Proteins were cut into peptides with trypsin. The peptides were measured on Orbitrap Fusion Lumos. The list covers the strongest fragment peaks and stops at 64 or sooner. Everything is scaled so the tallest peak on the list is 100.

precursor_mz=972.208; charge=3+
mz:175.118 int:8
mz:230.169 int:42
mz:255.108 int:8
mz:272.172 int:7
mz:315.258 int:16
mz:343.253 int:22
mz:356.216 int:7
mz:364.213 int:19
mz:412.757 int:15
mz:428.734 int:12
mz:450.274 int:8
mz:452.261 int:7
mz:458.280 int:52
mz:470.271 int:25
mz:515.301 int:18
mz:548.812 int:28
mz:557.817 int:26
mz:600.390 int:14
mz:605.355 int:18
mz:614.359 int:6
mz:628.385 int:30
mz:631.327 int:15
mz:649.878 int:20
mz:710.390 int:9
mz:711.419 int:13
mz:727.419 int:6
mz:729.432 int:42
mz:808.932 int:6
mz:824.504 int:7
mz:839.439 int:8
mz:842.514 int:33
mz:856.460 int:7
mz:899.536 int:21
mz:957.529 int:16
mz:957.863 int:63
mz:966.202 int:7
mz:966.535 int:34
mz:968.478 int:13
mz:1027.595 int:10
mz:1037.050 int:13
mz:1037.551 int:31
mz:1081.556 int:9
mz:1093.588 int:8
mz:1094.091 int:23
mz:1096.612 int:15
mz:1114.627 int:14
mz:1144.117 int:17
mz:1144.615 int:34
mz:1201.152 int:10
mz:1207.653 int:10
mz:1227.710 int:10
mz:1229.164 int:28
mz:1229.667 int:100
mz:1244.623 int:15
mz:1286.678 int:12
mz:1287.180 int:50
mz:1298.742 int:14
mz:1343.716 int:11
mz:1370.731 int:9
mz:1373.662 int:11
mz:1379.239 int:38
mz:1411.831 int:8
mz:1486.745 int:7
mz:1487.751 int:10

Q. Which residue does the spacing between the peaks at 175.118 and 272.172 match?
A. Gap: 97.054 | Match: proline (P) | Residue mass: 97.053

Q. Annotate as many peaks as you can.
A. 175.118 y1 +R, 272.172 y2 +P, 470.271 y4 +PT, 727.419 y6 +TR, 364.213 y6++, 856.460 y7 +E, 428.734 y7++, 631.327 y10++ +YLE, 808.932 y13++ +IIE, 1037.050 y18++, 1093.588 y19++ +I, 1144.117 y20++ +T, 1229.164 y22++ +GI, 1286.678 y23++ +D, 343.253 b1 +(+229.16)-I, 458.280 b2 +D, 515.301 b3 +G, 628.385 b4 +I, 729.432 b5 +T, 842.514 b6 +I, 899.536 b7 +G, 1027.595 b8 +Q, 1114.627 b9 +S, 1227.710 b10 +L, 1298.742 b11 +A, 1411.831 b12 +I, 452.261 y4-H2O, 710.390 y6-NH3, 839.439 y7-NH3, 968.478 y8-NH3, 1081.556 y9-NH3, 1244.623 y10-NH3, 1373.662 y11-NH3, 1486.745 y12-NH3, 711.419 b5-H2O, 824.504 b6-H2O, 1096.612 b9-H2O, 315.258 a1, 600.390 a4, 966.202 precursor-H2O+++, 966.535 precursor-NH3+++, 356.216 int IIE, 230.169 whole tag, 1037.551 y18++ isotope, 1144.615 y20++ isotope, 1487.751 y12-NH3 isotope

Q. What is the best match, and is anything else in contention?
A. (+229.16)-IDGITIGQSLAIIEYLEETRPTPR (confident, 99%)

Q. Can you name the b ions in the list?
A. b1, b2, b3, b4, b5, b6, b7, b8, b9, b10, b11 and b12.